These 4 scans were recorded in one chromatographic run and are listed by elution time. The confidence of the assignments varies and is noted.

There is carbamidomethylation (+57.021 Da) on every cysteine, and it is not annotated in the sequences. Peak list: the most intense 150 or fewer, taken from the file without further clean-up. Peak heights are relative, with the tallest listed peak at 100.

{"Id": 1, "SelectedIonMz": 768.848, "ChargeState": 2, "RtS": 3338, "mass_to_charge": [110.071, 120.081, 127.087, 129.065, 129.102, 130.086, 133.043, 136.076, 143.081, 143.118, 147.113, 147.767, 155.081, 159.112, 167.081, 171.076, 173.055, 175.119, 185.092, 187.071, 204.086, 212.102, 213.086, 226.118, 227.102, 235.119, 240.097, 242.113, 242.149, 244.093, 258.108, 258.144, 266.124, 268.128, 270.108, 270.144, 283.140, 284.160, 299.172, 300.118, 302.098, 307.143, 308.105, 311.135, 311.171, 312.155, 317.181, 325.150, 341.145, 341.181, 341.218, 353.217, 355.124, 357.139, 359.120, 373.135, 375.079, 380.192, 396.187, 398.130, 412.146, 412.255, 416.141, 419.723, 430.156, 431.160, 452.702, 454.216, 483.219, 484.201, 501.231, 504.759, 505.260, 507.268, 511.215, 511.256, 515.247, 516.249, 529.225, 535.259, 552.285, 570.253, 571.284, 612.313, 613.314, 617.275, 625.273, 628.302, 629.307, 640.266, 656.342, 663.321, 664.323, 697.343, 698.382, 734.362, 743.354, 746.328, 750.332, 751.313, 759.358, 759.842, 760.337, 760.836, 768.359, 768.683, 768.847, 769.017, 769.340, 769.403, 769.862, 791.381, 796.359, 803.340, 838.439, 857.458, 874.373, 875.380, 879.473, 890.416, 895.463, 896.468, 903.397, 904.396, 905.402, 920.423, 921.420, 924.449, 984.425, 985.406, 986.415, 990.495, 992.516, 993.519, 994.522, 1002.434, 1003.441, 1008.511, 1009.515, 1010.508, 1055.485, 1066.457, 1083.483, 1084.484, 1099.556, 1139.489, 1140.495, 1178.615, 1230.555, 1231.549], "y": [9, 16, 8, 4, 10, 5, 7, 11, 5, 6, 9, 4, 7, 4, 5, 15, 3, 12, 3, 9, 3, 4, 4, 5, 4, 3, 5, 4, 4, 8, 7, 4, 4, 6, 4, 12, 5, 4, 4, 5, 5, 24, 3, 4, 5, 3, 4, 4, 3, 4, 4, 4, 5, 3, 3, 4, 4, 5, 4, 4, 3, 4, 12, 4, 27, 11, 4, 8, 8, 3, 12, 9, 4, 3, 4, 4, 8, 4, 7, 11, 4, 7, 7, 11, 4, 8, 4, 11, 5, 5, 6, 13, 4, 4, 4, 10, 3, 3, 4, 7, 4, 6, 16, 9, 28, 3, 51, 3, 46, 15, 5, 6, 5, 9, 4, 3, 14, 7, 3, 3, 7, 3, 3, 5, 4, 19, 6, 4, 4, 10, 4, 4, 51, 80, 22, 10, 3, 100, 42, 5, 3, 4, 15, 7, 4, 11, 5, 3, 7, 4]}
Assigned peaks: 110.071: H immonium | 120.081: F immonium | 129.102: y1-H2O | 130.086: y1-NH3 | 133.043: C(cam) immonium | 136.076: Y immonium | 147.113: y1 | 240.097: int AGE-H2O | 242.149: a2 | 258.108: int AGE | 270.144: b2 | 307.143: y2 | 380.192: b3-H2O | 396.187: b7++ | 454.216: y3 | 507.268: a4 | 535.259: b4 | 570.253: y9++ | 617.275: y4 | 625.273: y10-H2O++ | 663.321: b5 | 664.323: b5 isotope | 734.362: b6 | 759.842: parent-H2O++ | 760.337: parent-NH3++ | 760.836: parent-NH3++ isotope | 768.847: parent++ | 791.381: b7 | 803.340: y6 | 874.373: y7 | 875.380: y7 isotope | 903.397: b8-NH3 | 920.423: b8 | 921.420: b8 isotope | 984.425: y8-H2O | 985.406: y8-NH3 | 986.415: y8-NH3 isotope | 1002.434: y8 | 1003.441: y8 isotope | 1055.485: a9 | 1066.457: b9-NH3 | 1083.483: b9 | 1084.484: b9 isotope | 1139.489: y9 | 1140.495: y9 isotope | 1230.555: b10 | 1231.549: b10 isotope
Putative peptide: [Formyl]-LQQHQAGEYFCK (75%); another sequence or form (25%)

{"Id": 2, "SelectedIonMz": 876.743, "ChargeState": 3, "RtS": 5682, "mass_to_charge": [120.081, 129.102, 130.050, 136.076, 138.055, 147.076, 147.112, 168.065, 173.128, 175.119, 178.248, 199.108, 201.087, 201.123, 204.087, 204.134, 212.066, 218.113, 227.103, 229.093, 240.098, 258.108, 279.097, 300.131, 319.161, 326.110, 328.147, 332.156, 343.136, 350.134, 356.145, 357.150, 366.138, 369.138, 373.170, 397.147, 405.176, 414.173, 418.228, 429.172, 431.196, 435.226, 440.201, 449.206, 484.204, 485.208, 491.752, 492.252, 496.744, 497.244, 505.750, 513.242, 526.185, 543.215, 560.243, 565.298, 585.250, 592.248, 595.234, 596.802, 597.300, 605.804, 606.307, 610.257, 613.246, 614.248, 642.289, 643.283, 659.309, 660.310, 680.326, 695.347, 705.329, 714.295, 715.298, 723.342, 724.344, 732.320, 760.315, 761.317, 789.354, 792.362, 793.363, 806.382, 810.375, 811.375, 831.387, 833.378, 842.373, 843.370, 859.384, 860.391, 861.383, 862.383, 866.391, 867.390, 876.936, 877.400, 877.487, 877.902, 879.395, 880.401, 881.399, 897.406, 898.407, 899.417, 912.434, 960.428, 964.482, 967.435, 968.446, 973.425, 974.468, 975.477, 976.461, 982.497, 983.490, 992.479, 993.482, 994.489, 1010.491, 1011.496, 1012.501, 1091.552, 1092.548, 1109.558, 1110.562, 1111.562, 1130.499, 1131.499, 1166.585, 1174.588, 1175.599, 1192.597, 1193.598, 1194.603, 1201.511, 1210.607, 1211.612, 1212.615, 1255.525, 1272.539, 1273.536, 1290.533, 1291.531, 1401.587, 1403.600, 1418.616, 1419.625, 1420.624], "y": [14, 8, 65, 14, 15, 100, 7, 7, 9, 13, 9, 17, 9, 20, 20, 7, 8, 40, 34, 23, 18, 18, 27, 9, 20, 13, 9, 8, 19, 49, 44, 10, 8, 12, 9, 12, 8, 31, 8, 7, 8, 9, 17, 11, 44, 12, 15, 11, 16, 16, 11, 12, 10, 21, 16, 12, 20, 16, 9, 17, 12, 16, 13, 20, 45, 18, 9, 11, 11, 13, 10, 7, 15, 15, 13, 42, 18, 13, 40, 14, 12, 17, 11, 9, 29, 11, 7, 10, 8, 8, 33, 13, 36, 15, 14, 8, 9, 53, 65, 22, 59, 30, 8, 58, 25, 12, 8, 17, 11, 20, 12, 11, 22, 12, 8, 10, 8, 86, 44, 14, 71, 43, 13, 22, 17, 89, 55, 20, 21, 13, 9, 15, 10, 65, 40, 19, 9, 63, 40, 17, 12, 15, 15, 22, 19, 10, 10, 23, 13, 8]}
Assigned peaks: 120.081: F immonium | 130.050: y1-NH3 | 147.076: y1 | 173.128: int LS-CO | 199.108: int TP | 201.087: y2-NH3 | 201.123: int LS | 218.113: y2 | 227.103: int PE | 229.093: int NN | 240.098: b2-H2O | 258.108: b2 | 300.131: int NNA | 332.156: y3 | 343.136: int NNN | 356.145: int PEE | 357.150: int PEE isotope | 369.138: b3-NH3 | 405.176: int QEF | 414.173: int NNNA | 429.172: y4-NH3 | 440.201: b8-H2O++ | 449.206: b8++ | 484.204: int PEEQ | 485.208: int PEEQ isotope | 496.744: b9-H2O++ | 497.244: b9-H2O++ isotope | 505.750: b9++ | 543.215: y5-NH3 | 560.243: y5 | 592.248: b5-H2O | 596.802: b11-H2O++ | 597.300: b11-H2O++ isotope | 605.804: b11++ | 606.307: b11++ isotope | 610.257: b5 | 613.246: int PEEQE | 614.248: int PEEQE isotope | 642.289: y6-NH3 | 659.309: y6 | 695.347: a6 | 705.329: b6-H2O | 723.342: b6 | 724.344: b6 isotope | 760.315: int PEEQEF | 761.317: int PEEQEF isotope | 789.354: y7-NH3 | 792.362: b7-H2O | 793.363: b7-H2O isotope | 806.382: y7 | 810.375: b7 | 811.375: b7 isotope | 879.395: b8-H2O | 880.401: b8-H2O isotope | 881.399: b8-H2O 2nd isotope | 897.406: b8 | 898.407: b8 isotope | 899.417: b8 2nd isotope | 976.461: b17-H2O++ | 982.497: a9 | 992.479: b9-H2O | 993.482: b9-H2O isotope | 994.489: b9-H2O 2nd isotope | 1010.491: b9 | 1011.496: b9 isotope | 1012.501: b9 2nd isotope | 1091.552: b10-H2O | 1092.548: b10-H2O isotope | 1109.558: b10 | 1110.562: b10 isotope | 1111.562: b10 2nd isotope | 1192.597: b11-H2O | 1193.598: b11-H2O isotope | 1194.603: b11-H2O 2nd isotope | 1210.607: b11 | 1211.612: b11 isotope | 1212.615: b11 2nd isotope | 1401.587: y12-NH3 | 1418.616: y12 | 1419.625: y12 isotope | 1420.624: y12 2nd isotope
Putative peptide: EQQSHLSSIVTPEEQEFVNNNAQ (99%)
Protein's organism: Homo sapiens | Residues the ladder does not order: E1-Q2, Q3-H5, P12-E16

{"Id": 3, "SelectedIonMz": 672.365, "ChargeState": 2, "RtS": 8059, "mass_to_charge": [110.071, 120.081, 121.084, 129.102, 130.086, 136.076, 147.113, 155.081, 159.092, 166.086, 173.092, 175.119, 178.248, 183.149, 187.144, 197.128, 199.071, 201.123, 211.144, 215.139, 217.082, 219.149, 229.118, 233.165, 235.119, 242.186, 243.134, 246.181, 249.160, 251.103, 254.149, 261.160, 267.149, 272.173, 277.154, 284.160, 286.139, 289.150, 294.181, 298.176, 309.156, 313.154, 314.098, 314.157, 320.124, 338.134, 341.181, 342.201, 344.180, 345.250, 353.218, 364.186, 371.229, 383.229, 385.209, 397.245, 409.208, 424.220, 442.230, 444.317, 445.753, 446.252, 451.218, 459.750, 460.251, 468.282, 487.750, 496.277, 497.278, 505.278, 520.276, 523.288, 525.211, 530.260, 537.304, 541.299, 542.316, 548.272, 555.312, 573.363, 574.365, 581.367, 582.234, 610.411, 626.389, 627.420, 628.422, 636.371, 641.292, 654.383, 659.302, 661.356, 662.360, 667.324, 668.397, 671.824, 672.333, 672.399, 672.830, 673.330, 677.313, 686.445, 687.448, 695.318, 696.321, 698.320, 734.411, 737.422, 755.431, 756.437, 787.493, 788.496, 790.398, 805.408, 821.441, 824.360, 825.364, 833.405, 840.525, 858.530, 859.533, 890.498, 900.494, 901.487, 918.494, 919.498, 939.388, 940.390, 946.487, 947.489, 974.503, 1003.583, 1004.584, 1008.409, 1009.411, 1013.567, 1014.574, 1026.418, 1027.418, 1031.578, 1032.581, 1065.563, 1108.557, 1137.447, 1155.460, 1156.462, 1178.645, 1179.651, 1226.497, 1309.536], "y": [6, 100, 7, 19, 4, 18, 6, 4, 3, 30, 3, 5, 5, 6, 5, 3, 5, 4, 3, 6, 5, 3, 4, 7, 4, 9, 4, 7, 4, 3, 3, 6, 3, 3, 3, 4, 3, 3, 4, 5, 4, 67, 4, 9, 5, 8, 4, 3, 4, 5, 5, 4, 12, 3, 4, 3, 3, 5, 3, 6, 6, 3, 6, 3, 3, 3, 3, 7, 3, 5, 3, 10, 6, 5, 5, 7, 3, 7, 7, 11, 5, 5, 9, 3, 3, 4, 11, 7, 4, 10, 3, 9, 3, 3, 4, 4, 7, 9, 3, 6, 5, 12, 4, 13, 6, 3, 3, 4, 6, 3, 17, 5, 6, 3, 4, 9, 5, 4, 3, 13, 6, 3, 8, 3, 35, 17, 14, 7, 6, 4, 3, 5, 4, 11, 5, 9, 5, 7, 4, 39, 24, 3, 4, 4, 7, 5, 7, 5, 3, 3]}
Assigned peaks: 120.081: F immonium | 121.084: F immonium isotope | 136.076: Y immonium | 166.086: y1 | 183.149: int PI-CO | 201.123: int IS | 211.144: int PI | 233.165: int IF-CO | 242.186: b2 | 249.160: int YI-CO | 251.103: int SY | 261.160: int IF | 277.154: int YI | 298.176: int PIS | 313.154: y2 | 314.157: y2 isotope | 320.124: int SSY-H2O | 338.134: int SSY | 353.218: b3-H2O | 364.186: int SYI | 371.229: b3 | 385.209: int PISS | 424.220: int YIF | 451.218: int ISSY | 459.750: b8++ | 460.251: b8++ isotope | 468.282: b4 | 548.272: int PISSY | 581.367: b5 | 661.356: int PISSYI | 662.360: int PISSYI isotope | 668.397: b6 | 737.422: b7-H2O | 755.431: b7 | 756.437: b7 isotope | 890.498: a8 | 918.494: b8 | 919.498: b8 isotope | 1003.583: a9 | 1004.584: a9 isotope | 1013.567: b9-H2O | 1014.574: b9-H2O isotope | 1031.578: b9 | 1032.581: b9 isotope | 1178.645: b10 | 1179.651: b10 isotope
Putative peptide: LKEPISSYIFF (99%)
Protein's organism: Homo sapiens | Residues the ladder does not order: L1-K2

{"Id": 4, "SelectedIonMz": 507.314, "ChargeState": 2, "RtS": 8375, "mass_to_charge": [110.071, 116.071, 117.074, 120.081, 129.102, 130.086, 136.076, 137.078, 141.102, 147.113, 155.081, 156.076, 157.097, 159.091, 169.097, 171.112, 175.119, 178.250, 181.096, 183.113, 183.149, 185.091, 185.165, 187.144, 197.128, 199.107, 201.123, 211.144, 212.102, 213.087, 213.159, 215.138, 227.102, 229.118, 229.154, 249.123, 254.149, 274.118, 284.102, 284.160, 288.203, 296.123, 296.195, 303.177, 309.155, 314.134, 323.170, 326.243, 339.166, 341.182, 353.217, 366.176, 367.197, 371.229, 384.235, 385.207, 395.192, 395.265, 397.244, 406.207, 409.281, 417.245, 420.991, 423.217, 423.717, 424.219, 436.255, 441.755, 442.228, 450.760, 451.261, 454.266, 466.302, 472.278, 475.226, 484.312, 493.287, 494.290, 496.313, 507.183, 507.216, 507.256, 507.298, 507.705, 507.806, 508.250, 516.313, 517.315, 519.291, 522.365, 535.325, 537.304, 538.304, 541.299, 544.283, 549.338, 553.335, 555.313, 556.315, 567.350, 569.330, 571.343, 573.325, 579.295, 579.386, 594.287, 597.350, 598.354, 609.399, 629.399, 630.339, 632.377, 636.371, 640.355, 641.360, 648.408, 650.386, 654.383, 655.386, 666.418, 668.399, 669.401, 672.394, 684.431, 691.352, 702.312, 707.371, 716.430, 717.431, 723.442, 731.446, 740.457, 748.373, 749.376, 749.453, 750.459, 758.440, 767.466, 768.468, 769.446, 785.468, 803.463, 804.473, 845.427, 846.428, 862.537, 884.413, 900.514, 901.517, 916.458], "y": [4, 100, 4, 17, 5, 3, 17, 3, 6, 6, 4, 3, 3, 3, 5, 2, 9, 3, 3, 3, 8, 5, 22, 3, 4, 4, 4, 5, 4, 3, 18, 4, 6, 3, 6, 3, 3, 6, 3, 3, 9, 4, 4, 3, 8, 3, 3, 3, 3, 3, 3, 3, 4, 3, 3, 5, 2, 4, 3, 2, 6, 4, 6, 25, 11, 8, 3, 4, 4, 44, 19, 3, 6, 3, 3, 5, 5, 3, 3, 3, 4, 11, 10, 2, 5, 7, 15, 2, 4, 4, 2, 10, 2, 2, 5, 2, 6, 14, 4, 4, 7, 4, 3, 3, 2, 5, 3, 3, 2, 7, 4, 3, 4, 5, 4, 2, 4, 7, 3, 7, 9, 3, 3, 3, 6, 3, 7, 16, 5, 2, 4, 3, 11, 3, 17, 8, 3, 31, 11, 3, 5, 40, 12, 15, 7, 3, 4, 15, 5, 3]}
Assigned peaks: 116.071: y1 | 117.074: y1 isotope | 185.165: a2 | 211.144: y2-H2O | 213.159: b2 | 229.154: y2 | 326.243: b3 | 466.302: b5-H2O | 484.312: b5 | 553.335: b6-H2O | 571.343: b6 | 666.418: b7-H2O | 684.431: b7 | 767.466: b8-H2O | 768.468: b8-H2O isotope
Putative peptide: VLLGTSLTIP (99%)
Protein's organism: Homo sapiens | Residues the ladder does not order: V1-L2, G4-T5

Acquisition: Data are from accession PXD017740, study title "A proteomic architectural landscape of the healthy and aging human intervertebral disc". Derived from Homo sapiens. Spatial proteomics of human lumbar intervertebral discs from a young and an aged cadaver, sampling 11 locations (outer and inner annulus fibrosus, nucleus pulposus and transition zone) across three disc levels to build a reference proteome and describe age-related changes. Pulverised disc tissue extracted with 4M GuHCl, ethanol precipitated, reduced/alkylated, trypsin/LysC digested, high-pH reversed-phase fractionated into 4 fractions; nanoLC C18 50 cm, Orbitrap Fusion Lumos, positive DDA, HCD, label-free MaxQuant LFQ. Recorded for this sample: material: intervertebral disc; extract: 4M guanidine hydrochloride extract, tryptic peptides; fraction: high pH reversed-phase fraction 2. Proteolysis: trypsin. Instrument: Orbitrap Fusion Lumos; fragmentation: HCD.